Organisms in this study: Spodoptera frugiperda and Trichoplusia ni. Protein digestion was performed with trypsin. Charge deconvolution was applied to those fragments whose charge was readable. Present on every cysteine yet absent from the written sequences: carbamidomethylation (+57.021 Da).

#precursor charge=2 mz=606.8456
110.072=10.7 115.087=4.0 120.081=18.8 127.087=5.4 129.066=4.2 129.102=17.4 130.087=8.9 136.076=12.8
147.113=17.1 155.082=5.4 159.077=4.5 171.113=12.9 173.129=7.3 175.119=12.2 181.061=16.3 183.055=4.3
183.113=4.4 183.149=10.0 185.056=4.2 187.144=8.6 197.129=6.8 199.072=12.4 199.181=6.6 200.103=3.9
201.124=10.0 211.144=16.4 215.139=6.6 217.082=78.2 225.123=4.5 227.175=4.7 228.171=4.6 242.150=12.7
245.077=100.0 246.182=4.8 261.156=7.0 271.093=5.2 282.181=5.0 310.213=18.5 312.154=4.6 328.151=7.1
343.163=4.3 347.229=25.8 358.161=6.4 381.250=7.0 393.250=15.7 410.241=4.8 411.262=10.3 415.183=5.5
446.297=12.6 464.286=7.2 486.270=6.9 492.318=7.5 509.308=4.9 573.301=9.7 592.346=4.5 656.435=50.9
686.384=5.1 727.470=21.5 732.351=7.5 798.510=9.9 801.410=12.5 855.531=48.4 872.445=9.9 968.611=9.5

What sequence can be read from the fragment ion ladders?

Given a precursor m/z of 606.8456 and a charge of 2+, the neutral mass equals 1211.677 Da.

y series (read from the C-terminus; start 19.018, water plus a proton):
y1 147.113: +128.095 = K
y2 246.182: +99.069 = V
y3 347.229: +101.047 = T
y4 446.297: +99.068 = V
y6 656.435: +210.138 = a gap (could be L/I + P, in either order)
y7 727.470: +71.035 = A
y8 798.510: +71.040 = A
y9 855.531: +57.021 = G
y10 968.611: +113.080 = L/I
From the last y ion up to MH+: 244.07 = a gap (could be D + E, or M(+15.99) + P, in either order)

Reading from the N-terminal end, the b series starts at a proton (1.007):
b2 245.077: +244.070 = a gap (could be D + E, or M(+15.99) + P, in either order)
b3 358.161: +113.084 = L/I
b4 415.183: +57.022 = G

Partial sequence: <gap 244.070>LGAA<gap 210.138>VTVK. L stands for leucine or isoleucine, which have the same mass.

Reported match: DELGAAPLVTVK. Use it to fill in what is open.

244.070 Da is DE, whose residues add up to 244.070.
210.138 Da is PL, whose residues add up to 210.137.
Total: 1211.676 Da calculated, 1211.677 Da from the precursor.

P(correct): 99%
Explained peaks: [(147.11, "y1"), (246.18, "y2"), (347.23, "y3"), (446.30, "y4"), (656.44, "y6"), (727.47, "y7"), (798.51, "y8"), (855.53, "y9"), (968.61, "y10"), (245.08, "b2"), (358.16, "b3"), (415.18, "b4"), (129.10, "y1-H2O"), (130.09, "y1-NH3"), (228.17, "y2-H2O"), (217.08, "a2"), (129.07, "internal-GA"), (171.11, "internal-LG"), (173.13, "internal-VT-CO"), (183.11, "internal-VT-H2O"), (183.15, "internal-PL-CO"), (200.10, "internal-GAA"), (201.12, "internal-VT"), (211.14, "internal-PL"), (242.15, "internal-LGA"), (282.18, "internal-APL"), (310.21, "internal-PLV"), (381.25, "internal-APLV"), (411.26, "internal-PLVT")]